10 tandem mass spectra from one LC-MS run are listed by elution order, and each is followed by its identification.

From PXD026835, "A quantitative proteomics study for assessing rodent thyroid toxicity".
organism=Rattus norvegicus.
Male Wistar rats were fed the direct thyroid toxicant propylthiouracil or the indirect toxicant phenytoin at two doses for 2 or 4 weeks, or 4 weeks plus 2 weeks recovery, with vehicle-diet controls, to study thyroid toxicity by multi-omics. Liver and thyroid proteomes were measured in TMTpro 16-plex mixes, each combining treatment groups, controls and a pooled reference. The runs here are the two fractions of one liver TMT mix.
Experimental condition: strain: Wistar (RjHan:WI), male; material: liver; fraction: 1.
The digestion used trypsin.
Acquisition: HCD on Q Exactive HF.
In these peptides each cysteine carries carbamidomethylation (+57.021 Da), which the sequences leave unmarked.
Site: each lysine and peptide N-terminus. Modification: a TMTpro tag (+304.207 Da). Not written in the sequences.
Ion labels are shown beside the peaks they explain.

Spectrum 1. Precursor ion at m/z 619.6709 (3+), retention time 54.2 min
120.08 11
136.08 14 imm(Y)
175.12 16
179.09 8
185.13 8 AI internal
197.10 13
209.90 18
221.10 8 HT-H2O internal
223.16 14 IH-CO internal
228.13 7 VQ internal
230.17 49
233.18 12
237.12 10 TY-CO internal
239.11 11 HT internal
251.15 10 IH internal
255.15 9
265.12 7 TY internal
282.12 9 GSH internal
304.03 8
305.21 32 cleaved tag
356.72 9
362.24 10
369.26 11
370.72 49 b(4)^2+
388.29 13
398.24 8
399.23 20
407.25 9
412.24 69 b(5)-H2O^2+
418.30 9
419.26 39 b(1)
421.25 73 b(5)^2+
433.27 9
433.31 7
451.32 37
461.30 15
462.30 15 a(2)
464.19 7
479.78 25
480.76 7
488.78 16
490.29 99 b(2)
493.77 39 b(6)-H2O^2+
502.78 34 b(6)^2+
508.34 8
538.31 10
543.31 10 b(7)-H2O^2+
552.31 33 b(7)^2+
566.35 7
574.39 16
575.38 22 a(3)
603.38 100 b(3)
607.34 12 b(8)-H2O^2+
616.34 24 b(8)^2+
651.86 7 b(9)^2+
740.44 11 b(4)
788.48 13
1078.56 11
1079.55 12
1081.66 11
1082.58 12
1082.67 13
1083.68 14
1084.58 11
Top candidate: NAIHTYVQAGSHIAA
Reliability: 0.99

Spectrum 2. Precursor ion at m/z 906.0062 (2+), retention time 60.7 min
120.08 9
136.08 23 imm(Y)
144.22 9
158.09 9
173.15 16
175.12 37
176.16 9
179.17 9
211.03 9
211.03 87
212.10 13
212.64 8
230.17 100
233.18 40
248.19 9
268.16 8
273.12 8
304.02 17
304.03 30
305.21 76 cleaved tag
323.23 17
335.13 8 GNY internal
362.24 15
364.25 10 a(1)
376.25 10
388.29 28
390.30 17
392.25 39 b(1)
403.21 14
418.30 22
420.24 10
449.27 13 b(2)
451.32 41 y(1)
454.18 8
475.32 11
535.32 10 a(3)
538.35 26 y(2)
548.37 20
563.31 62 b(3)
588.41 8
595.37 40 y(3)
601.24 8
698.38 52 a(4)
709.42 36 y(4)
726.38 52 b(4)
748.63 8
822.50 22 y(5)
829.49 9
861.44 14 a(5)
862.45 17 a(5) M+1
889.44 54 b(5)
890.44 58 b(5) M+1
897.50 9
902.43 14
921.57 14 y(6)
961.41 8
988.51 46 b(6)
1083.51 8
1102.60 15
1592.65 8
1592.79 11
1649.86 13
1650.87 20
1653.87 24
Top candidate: SGNYYVINGSK via the M+1 peak
Reliability: 0.99

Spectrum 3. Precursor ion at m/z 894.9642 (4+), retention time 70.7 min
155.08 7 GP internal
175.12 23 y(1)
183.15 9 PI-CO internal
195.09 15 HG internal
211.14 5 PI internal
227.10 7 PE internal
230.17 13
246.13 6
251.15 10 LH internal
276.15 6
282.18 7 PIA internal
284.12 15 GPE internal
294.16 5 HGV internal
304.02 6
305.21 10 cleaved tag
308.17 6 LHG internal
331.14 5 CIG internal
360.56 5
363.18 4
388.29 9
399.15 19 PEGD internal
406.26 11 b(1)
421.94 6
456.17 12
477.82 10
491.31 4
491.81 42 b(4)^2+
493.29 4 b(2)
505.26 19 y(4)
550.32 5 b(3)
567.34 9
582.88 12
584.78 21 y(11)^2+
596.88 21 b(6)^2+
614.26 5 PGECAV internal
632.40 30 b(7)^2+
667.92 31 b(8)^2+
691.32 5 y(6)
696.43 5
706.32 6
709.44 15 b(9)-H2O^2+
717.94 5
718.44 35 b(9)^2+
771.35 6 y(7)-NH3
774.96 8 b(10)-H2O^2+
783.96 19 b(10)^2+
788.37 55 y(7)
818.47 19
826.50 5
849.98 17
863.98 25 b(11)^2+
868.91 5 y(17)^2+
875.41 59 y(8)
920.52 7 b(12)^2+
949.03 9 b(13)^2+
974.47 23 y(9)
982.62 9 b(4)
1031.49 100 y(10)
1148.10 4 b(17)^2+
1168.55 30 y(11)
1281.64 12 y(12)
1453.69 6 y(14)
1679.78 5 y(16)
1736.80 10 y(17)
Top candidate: TSGKPIAATMCIGPEGDLHGVSPGECAVR via the M+1 peak
Reliability: 0.99

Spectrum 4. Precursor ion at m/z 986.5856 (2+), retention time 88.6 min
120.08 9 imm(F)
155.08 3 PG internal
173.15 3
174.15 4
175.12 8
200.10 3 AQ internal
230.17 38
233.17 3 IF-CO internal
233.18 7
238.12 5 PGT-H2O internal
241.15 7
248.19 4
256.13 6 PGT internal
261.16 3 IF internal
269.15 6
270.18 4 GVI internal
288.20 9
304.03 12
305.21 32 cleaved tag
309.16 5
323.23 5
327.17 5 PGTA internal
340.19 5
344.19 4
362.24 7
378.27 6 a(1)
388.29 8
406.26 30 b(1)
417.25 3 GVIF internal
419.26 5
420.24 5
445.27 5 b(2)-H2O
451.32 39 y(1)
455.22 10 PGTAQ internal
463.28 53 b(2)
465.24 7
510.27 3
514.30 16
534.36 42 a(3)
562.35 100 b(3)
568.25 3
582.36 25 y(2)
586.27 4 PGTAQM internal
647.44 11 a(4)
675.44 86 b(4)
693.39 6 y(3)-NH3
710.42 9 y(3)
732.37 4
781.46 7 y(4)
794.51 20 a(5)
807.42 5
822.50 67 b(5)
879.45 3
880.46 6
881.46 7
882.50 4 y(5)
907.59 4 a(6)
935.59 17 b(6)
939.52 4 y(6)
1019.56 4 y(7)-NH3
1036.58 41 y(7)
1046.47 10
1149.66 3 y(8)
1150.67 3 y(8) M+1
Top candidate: TGVIFIPGTAQMK via the M+1 peak
Reliability: 0.99

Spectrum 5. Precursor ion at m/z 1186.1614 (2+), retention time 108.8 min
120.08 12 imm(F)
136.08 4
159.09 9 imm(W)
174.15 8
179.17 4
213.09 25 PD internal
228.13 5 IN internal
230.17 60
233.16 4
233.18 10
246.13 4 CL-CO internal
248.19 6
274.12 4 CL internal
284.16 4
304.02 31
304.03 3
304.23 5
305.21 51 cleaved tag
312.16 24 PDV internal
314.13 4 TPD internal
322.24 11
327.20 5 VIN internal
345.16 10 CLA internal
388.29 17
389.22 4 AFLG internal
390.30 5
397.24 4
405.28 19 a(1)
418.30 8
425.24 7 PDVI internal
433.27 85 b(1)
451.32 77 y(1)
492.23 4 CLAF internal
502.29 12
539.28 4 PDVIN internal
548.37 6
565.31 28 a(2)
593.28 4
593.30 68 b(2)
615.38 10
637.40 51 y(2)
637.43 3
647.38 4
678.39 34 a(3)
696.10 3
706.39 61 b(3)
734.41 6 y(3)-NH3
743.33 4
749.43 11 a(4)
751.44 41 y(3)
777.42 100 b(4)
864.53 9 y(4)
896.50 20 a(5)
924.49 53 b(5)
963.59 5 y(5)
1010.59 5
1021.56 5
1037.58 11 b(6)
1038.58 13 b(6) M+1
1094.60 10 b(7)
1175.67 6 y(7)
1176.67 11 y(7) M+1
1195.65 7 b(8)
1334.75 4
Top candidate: QCLAFLGTPDVINWK via the M+1 peak
Reliability: 0.99

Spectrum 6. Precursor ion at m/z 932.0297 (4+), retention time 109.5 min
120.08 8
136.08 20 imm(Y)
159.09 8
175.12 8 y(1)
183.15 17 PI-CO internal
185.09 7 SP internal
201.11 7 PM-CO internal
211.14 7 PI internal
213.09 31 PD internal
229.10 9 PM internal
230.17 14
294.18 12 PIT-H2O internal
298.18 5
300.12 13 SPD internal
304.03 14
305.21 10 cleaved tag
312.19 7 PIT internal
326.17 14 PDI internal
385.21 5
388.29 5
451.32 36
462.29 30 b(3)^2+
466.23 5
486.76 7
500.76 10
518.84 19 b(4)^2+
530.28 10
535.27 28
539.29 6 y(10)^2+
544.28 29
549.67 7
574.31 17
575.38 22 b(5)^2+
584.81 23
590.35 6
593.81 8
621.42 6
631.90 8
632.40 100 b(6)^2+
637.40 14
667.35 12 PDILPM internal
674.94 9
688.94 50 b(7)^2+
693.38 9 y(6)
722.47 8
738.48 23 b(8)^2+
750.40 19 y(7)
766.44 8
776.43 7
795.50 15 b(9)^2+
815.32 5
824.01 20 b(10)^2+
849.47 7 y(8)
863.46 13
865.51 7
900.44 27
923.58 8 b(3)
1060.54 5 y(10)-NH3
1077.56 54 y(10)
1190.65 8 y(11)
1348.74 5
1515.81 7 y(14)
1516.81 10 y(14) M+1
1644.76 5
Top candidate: KADIINIVNGPITYSPDILPMVGPHQGVR via the M+2 peak
Reliability: 0.99

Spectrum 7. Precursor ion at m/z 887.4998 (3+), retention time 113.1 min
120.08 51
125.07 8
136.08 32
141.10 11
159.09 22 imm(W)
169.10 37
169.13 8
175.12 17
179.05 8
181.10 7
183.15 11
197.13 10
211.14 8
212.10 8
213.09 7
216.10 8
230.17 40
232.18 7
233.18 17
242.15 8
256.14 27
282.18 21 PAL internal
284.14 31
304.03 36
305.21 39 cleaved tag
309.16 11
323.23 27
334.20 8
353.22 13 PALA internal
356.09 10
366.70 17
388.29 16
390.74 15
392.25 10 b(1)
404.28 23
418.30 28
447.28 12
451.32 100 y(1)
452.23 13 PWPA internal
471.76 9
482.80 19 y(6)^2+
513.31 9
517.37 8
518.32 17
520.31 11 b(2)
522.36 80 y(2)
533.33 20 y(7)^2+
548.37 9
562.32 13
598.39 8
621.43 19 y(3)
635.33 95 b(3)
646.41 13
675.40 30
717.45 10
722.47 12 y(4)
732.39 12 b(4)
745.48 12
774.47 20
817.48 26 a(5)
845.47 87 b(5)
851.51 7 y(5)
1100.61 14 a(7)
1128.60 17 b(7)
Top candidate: SQDPLPWPALAN[+0.9840]TLETVAK
Reliability: 0.85

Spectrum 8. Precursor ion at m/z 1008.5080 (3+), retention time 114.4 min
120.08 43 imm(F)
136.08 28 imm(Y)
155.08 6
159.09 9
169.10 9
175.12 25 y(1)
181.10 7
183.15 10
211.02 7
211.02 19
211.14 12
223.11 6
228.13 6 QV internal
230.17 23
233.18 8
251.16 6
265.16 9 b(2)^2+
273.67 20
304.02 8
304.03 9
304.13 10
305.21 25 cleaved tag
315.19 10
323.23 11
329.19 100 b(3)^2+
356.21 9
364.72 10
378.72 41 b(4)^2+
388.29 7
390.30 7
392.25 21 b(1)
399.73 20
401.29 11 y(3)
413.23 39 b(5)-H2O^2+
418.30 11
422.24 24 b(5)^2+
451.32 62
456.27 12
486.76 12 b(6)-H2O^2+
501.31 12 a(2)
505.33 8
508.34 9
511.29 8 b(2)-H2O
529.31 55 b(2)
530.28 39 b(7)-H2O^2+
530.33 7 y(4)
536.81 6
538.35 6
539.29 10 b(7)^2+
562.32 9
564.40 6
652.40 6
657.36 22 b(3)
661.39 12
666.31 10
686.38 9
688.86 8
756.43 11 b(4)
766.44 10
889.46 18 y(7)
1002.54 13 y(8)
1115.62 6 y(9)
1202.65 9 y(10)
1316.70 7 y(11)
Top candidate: SHQVSFSYFN[+0.9840]GFNSLLNNMELIR via the M+1 peak
Reliability: 0.90

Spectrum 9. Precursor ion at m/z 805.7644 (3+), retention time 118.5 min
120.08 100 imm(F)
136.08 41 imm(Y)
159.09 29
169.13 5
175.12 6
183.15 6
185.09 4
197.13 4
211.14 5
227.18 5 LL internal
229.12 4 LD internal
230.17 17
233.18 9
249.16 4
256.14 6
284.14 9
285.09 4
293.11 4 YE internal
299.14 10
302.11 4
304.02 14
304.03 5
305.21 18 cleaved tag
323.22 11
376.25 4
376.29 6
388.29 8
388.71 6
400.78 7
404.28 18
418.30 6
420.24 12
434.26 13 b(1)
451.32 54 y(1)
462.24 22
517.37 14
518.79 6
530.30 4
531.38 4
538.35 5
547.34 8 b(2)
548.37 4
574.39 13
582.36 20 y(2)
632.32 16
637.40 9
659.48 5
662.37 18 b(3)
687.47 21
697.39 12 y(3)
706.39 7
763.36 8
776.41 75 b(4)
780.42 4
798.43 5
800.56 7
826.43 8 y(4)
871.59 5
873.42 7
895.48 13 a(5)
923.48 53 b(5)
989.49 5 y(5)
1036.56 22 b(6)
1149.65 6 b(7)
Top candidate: ELDNFLLLYYEDMK via the M+1 peak
Reliability: 0.99

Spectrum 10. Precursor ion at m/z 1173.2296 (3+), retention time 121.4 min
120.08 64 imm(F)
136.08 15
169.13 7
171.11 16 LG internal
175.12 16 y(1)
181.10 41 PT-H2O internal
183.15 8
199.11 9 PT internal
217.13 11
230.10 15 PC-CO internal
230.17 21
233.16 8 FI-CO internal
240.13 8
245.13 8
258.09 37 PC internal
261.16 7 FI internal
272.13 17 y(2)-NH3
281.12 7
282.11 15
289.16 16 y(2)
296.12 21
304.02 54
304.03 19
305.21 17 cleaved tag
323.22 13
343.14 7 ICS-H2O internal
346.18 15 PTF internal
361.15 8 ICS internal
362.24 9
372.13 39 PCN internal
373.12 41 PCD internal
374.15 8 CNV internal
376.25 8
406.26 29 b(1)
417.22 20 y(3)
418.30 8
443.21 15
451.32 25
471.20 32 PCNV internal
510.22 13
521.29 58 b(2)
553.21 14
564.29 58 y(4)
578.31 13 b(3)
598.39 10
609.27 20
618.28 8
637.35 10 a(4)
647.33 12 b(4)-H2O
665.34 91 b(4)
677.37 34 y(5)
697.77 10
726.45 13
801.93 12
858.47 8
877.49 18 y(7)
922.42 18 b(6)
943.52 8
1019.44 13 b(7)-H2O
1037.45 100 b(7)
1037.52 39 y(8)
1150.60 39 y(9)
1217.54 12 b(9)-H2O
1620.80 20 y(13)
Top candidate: TN[+0.9840]GSPCDPTFILGCAPCNVICSIIFQNR via the M+1 peak
Reliability: 0.90